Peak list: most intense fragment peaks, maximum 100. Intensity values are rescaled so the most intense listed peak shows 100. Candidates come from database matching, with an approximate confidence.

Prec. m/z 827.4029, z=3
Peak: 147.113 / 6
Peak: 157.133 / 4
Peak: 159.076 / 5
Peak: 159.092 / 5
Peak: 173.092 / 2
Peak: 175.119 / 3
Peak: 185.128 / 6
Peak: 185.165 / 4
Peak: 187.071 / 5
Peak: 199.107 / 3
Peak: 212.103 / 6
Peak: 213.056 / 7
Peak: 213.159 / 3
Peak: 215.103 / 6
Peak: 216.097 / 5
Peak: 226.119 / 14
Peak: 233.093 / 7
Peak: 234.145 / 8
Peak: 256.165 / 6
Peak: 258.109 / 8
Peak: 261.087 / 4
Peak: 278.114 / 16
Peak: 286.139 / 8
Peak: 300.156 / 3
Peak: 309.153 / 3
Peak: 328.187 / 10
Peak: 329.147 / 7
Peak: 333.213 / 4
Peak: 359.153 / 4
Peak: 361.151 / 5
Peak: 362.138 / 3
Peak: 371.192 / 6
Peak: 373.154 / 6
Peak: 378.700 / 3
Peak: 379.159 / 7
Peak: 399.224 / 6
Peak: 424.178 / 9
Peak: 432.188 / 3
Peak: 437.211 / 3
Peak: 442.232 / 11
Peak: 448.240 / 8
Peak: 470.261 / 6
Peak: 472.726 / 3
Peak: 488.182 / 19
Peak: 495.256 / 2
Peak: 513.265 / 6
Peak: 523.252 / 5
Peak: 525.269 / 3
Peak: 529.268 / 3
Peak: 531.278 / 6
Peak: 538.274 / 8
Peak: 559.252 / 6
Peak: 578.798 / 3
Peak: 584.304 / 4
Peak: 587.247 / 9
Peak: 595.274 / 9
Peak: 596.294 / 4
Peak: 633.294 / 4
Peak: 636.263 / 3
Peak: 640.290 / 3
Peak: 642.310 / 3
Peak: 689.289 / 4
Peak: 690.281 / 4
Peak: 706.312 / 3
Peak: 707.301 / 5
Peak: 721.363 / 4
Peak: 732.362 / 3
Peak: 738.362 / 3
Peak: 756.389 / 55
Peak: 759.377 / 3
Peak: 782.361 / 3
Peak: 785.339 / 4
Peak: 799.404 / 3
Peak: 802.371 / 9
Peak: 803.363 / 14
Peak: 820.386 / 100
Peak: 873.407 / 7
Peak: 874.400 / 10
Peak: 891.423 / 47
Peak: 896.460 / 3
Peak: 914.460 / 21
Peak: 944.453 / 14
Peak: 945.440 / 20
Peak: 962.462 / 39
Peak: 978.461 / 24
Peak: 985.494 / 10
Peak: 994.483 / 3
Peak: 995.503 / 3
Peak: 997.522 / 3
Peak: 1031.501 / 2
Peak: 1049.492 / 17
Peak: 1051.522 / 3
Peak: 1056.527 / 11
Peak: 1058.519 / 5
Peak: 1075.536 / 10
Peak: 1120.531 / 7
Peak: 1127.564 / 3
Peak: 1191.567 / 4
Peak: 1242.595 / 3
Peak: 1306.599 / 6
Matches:
- YNTAADALAALVDAAASAPQM(ox)DVSK (prob. 0.99)
Theoretical neutral mass: 2479.1901 Da
Precursor mass error: -1.3 ppm
Share of listed intensity explained: 82%
Cleavages seen: 18 of 24
Protein: Nuclear receptor corepressor 1 (NCOR1, O75376)
Organism: Homo sapiens
Neutral mass: 2479.187 Da
Identified fragments: b8 (820.386), y7-CH4SO (756.389), b9 (891.423), b10 (962.462), y9 (978.461), y19-NH3²⁺ (914.460), b10-NH3 (945.440), PQM(ox)D internal (488.182), y10 (1049.492), b2 (278.114), b10-H2O (944.453), PQ internal (226.119), b8-NH3 (803.363), y11-CH4SO (1056.527), b9-NH3 (874.400), y10-CH4SO (985.494), b11 (1075.536), LVD internal (328.187), b8-H2O (802.371), PQM(ox)DV internal (587.247), y5 (595.274), VDA internal (286.139), y4 (448.240), y2 (234.145), AAD internal (258.109), b3 (379.159), AADA internal (329.147), y11 (1120.531), b9-H2O (873.407), y5-CH4SO (531.278), ALA internal (256.165), y13 (1306.599), ADAL internal (371.192), y1 (147.113), PQM(ox) internal (373.154), ALVD internal (399.224), VD internal (215.103), AL internal (185.128), NT internal (216.097), b3-H2O (361.151), b11-NH3 (1058.519), AS internal (159.076), b7 (707.301), AD internal (187.071), b7-NH3 (690.281), y12²⁺ (596.294), y12 (1191.567), b2-NH3 (261.087), y3 (333.213), LV-CO internal (185.165), AL-CO internal (157.133), b7-H2O (689.289), y22²⁺ (1051.522), y8-H2O²⁺ (437.211), y12-CH4SO (1127.564), LV internal (213.159), y13-CH4SO (1242.595), b4-H2O (432.188), b3-NH3 (362.138), DAL internal (300.156), b6 (636.263), y6-NH3 (706.312), TA internal (173.092)

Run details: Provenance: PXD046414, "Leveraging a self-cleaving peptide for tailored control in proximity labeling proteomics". The sample material stems from Homo sapiens. Conditions of this sample: material: cells; extract: streptavidin pull-down of biotinylated proteins. The protease used was trypsin. The mass spectrometer was Q Exactive HF. Note that fragments of known charge are reported as if singly charged.